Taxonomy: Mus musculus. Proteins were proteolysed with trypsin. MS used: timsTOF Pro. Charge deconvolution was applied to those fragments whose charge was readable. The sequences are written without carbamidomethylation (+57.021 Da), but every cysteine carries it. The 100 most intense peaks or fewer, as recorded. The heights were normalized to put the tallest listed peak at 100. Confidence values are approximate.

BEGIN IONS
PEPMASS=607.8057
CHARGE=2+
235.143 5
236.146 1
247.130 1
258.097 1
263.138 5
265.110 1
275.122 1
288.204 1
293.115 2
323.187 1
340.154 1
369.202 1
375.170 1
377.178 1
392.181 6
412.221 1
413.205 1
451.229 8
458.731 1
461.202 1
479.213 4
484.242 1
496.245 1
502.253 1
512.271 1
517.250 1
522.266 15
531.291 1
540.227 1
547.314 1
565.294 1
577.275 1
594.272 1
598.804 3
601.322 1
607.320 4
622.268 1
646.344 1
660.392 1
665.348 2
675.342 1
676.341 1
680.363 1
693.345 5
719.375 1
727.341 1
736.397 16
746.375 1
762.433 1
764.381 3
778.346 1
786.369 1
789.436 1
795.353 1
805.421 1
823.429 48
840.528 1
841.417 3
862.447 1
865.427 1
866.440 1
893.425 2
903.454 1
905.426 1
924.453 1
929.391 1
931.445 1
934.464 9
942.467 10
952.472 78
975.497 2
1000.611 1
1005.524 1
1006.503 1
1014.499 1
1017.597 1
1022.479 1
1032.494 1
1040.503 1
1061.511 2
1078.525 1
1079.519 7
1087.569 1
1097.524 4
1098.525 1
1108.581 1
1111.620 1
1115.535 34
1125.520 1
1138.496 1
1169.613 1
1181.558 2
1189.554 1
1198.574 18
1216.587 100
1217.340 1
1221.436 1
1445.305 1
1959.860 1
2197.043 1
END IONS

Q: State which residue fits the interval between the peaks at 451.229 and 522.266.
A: A gap of 71.037 fits alanine (A), residue mass 71.037.

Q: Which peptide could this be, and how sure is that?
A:
- VYESK(+86.04)AEFR: fairly high, 90%

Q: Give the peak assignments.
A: y7+ (952.472), y6+ (823.429), y8+ (1115.535), y5+ (736.397), y4+ (522.266), y7-H2O+ (934.464), y3+ (451.229), b3+ (392.181), a2+ (235.143), b2+ (263.138), b5+ (693.345), y8-H2O+ (1097.524), b4+ (479.213), prec-H2O++ (598.804), b6+ (764.381), a5+ (665.348), b7+ (893.425), internal-YE (293.115), y6-H2O+ (805.421), b4-H2O+ (461.202), internal-ESK(+86.04)A (502.253), a2+ iso1 (236.146), y5-NH3+ (719.375), internal-YESK(+86.04) (594.272), y8-H2O+ iso1 (1098.525), a7+ (865.427), y6++ (412.221), b8-H2O+ (1022.479), b6-H2O+ (746.375)

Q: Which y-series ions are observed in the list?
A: y3, y4, y5, y6, y7 and y8.

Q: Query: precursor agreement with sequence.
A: With a calculated m/z of 607.8062, the error comes to -0.9 ppm.

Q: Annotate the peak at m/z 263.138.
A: The ion observed at m/z 263.138 is b2+. It represents the first 2 residues (VY), charge 1+.